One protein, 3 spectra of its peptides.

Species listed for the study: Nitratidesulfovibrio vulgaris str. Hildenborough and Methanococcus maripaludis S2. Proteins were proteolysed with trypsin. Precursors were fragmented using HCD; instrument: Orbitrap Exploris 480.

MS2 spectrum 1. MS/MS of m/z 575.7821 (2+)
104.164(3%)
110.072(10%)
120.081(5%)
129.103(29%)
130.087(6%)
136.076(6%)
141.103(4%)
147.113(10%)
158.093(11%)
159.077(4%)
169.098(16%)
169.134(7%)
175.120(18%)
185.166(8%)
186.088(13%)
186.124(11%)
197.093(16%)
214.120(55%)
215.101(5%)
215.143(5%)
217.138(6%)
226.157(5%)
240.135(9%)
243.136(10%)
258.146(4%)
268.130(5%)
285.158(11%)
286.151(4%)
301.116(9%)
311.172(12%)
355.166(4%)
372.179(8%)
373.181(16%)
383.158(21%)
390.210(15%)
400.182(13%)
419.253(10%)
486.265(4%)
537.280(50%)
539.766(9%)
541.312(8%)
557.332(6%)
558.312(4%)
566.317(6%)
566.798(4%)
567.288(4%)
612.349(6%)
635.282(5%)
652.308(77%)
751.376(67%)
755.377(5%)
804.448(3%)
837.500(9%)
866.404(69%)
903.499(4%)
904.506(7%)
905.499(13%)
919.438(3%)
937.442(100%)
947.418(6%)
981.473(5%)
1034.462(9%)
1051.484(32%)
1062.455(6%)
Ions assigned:
- y1, 175.120
- y3, 390.210
- y4, 537.280
- y5, 652.308
- y6, 751.376
- y7, 866.404
- y8, 937.442
- y9, 1051.484
- b2, 214.120
- b3, 285.158
- b4, 400.182
- y1-NH3, 158.093
- y2-NH3, 286.151
- y3-NH3, 373.181
- y5-NH3, 635.282
- y8-H2O, 919.438
- y9-NH3, 1034.462
- b2-NH3, 197.093
- b3-NH3, 268.130
- b4-NH3, 383.158
- a2, 186.124
- NA internal, 186.088
- DV internal, 215.101
- NAD internal, 301.116
- imm F, 120.081
Suggested sequence: VNADVDFSQR
Confidence: 99%

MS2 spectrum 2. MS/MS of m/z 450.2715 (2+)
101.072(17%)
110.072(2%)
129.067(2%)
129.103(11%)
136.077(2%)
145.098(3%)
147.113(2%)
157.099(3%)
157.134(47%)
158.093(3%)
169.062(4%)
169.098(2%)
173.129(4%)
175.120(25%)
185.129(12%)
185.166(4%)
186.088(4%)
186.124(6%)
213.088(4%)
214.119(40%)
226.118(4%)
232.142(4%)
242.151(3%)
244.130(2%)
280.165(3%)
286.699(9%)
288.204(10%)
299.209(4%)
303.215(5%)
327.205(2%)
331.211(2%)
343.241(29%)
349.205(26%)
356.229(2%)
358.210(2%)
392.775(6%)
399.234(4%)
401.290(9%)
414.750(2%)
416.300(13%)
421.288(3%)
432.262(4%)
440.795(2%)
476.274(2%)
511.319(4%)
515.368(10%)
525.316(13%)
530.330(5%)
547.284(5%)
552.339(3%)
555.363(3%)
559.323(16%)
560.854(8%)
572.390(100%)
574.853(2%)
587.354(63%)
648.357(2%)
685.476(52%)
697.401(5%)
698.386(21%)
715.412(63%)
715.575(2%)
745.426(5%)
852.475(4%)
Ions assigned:
- y1, 175.120
- y2, 288.204
- y3, 401.290
- y4, 530.330
- y5, 587.354
- y6, 715.412
- y6 2+, 358.210
- y7 2+, 414.750
- b2, 185.129
- y1-NH3, 158.093
- y6-H2O, 697.401
- y6-NH3, 698.386
- y6-H2O 2+, 349.205
- a2, 157.134
- imm Q, 101.072
Suggested sequence: ALQGELIR
Confidence: 99%
Likely interfering peptide: GGVLGVLKR (2+), giving b3 214.119, y2 303.215, b4 327.205, y3 416.300, y4 515.368, y5 572.390, y6 685.476

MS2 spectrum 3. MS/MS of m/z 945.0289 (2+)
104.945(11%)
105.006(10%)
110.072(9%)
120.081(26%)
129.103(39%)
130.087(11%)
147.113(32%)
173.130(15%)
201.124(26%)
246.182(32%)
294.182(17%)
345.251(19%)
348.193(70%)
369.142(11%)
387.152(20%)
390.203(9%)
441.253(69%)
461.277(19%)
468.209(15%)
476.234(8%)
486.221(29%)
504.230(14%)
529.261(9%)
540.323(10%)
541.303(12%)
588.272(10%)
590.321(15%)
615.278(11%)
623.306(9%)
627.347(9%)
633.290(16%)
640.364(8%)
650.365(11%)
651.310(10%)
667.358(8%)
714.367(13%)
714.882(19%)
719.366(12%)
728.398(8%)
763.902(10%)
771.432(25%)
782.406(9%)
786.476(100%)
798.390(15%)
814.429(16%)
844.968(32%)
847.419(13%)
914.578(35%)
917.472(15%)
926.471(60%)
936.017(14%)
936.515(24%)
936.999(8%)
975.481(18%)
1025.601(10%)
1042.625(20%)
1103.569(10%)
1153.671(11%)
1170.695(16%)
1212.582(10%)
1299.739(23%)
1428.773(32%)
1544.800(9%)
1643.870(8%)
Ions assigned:
- y1, 147.113
- y2, 246.182
- y3, 345.251
- y8, 786.476
- y9, 914.578
- y10, 1042.625
- y11, 1170.695
- y12, 1299.739
- y12 2+, 650.365
- y13, 1428.773
- y14 2+, 771.432
- y15 2+, 844.968
- b2, 201.124
- b3, 348.193
- b4, 461.277
- b5, 590.321
- b6, 719.366
- b7, 847.419
- b8, 975.481
- b9, 1103.569
- b14, 1544.800
- b15, 1643.870
- y1-H2O, 129.103
- y1-NH3, 130.087
- y10-NH3, 1025.601
- y11-NH3, 1153.671
- b13-H2O 2+, 714.367
- b14-H2O 2+, 763.902
- a2, 173.130
- precursor-H2O 2+, 936.017
- precursor-NH3 2+, 936.515
- EEQ-H2O internal, 369.142
- EEQ internal, 387.152
- FIE internal, 390.203
- PSASVV internal, 541.303
- imm F, 120.081
Suggested sequence: SLFIEEQQKPSASVVVK
Confidence: 99%

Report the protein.
Flagellar M-ring protein (fliF, Q72FA1, Nitratidesulfovibrio vulgaris).

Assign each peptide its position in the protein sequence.
ALQGELIR (134-141), SLFIEEQQKPSASVVVK (162-178), VNADVDFSQR (267-276).

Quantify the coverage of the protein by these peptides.
Of 538 residues, they cover 35 (7%).